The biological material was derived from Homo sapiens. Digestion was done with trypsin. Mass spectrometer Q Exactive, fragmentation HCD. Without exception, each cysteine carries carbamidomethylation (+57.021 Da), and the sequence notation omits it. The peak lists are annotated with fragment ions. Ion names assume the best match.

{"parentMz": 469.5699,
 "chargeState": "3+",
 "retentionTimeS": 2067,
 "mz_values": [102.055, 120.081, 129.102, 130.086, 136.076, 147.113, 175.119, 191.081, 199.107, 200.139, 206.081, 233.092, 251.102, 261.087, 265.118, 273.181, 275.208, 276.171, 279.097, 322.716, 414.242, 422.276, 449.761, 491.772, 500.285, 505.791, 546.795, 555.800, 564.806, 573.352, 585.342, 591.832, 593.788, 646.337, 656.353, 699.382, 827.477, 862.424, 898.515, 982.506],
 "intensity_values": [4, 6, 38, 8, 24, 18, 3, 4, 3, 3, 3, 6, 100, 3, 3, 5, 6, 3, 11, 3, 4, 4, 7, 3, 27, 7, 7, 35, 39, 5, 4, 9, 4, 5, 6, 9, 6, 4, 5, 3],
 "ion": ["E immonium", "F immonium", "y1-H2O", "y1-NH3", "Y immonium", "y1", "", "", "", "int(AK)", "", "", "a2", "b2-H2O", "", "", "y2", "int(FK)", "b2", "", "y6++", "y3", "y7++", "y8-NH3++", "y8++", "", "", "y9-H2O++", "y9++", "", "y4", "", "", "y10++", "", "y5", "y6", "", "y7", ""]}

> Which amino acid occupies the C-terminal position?
Lysine, K.

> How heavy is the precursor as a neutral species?
1405.688 Da [(m/z − 1.00728) × 3].

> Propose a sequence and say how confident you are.
1. DYETAKNYFKK (0.99)

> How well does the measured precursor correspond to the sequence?
+0.1 ppm, based on a calculated m/z of 469.5699.

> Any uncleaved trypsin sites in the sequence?
The missed-cleavage count is 2, with no cut after K6 and K10.

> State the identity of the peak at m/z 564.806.
The signal at m/z 564.806 is annotated y9++: the last 9 residues (ETAKNYFKK), charge 2+.